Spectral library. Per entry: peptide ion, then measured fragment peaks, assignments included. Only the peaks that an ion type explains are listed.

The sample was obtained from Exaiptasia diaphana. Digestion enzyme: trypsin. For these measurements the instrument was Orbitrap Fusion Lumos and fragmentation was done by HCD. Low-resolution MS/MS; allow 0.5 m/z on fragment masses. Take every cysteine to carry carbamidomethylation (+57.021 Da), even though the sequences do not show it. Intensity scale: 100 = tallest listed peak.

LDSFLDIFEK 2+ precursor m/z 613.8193
(120.1,100) "F immonium"
(229.1,90) "b2+"
(201.1,85) "a2+"
(998.6,64) "y8+"
(764.5,61) "y6+"
(129.2,60) "y1-H2O+"
(423.2,52) "y3+"
(651.4,45) "y5+"
(999.6,45) "y8+ M+1"
(1113.6,38) "y9+"
(147.1,37) "y1+"
(536.3,37) "y4+"
(298.2,32) "b3-H2O+"
(463.3,30) "b4+"
(911.6,26) "y7+"
(316.2,25) "b3+"
Probability correct: 0.99

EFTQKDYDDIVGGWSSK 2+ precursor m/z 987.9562
(621.4,100) "y6+"
(129.0,59) "y1-H2O+"
(249.2,47) "a2+"
(234.2,42) "y2+"
(321.2,42) "y3+"
(622.3,40) "y6+ M+1"
(1341.7,40) "y12+"
(564.2,38) "y5+"
(1063.6,36) "y10+"
(1226.6,35) "y11+"
(1342.7,34) "y12+ M+1"
(720.4,34) "y7+"
(979.2,32) "parent-H2O++"
(948.5,30) "y9+"
(136.0,29) "Y immonium"
(833.5,28) "y8+"
(507.5,28) "y4+"
(360.2,26) "b3-H2O+"
(159.1,26) "W immonium"
(871.6,26) "b15++"
(147.1,23) "y1+"
(731.4,22) "b6-H2O+"
(120.1,21) "F immonium"
(277.1,21) "b2+"
(259.2,20) "b2-H2O+"
Probability correct: 0.99

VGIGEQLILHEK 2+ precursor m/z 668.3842
(1066.6,100) "y9+"
(413.3,62) "y3+"
(129.2,59) "a2+"
(1067.7,56) "y9+ M+1"
(526.4,54) "y4+"
(752.5,37) "y6+"
(534.0,36) "y9++"
(880.6,36) "y7+"
(639.4,34) "y5+"
(258.2,33) "y2-H2O+"
(147.0,27) "y1+"
(619.2,27) "y11++"
(1009.7,23) "y8+"
(734.4,22) "y6-H2O+"
(276.2,22) "y2+"
(428.3,22) "a5+"
(659.6,22) "parent-H2O++"
(157.1,18) "b2+"
Probability correct: 0.99

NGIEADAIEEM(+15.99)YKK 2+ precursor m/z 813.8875
(129.2,100) "y1-H2O+"
(172.1,61) "b2+"
(285.2,56) "b3+"
(147.1,48) "y1+"
(843.5,29) "y6+"
(1213.7,26) "y10+"
(1027.5,26) "y8+"
(457.3,23) "a5+"
(1142.6,23) "y9+"
(268.2,23) "b3-NH3+"
(257.2,22) "a3+"
(585.4,22) "y4+"
(956.5,22) "y7+"
Probability correct: 0.99